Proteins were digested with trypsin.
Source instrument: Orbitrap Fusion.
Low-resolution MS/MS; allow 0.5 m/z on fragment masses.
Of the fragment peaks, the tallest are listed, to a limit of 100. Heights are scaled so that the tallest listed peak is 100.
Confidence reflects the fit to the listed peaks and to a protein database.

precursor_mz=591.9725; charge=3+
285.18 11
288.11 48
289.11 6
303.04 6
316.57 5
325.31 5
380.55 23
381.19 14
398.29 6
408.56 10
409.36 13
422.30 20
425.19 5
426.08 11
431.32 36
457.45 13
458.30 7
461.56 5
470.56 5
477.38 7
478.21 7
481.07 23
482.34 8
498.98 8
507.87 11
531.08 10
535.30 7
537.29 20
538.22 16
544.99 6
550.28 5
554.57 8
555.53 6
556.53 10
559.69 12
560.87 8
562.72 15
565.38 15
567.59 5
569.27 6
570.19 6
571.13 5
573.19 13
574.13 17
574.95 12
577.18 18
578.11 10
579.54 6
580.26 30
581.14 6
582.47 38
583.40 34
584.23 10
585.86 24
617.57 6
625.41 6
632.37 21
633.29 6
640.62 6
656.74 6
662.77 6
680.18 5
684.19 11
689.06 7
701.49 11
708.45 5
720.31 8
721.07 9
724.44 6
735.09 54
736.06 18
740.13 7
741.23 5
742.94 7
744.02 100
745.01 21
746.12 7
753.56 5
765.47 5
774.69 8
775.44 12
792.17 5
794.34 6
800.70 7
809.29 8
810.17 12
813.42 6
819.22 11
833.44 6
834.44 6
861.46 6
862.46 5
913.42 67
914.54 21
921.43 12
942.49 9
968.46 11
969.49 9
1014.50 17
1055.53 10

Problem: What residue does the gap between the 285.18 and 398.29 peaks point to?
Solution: Peak-to-peak difference 113.11; matches leucine or isoleucine (L/I), residue mass 113.08.

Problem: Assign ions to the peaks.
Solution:
ion	m/z
y2 +LR	288.11
y4 +QD	531.08
y6 +GL	701.49
y7(2+) +D	408.56
y8 +P	913.42
y8(2+)	457.45
y9 +T	1014.50
y9(2+)	507.87
y14(2+)	819.22
b2 +HF	285.18
b3 +L	398.29
b5 +PH	632.37
b7 +QT	861.46
b7(2+)	431.32
b9(2+) +PD	537.29
b13(2+)	744.02
b7-H2O(2+)	422.30
b13-H2O(2+)	735.09
b5+i	633.29
y8+i	914.54

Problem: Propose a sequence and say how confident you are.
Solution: HFLPHQTPDGLQDLR, 99%

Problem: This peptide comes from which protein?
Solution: Lipoxygenase (KP509_04G085300, A0A8T2V210), residues 258 to 272.

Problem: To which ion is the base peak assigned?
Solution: Assignment for m/z 744.02: b13(2+), i.e. the first 13 residues (HFLPHQTPDGLQD), charge 2+.

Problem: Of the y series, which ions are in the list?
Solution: y2, y4, y6, y7, y8, y9 and y14.

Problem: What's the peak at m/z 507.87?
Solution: That's y9(2+) at m/z 507.87, in other words the last 9 residues (TPDGLQDLR), charge 2+.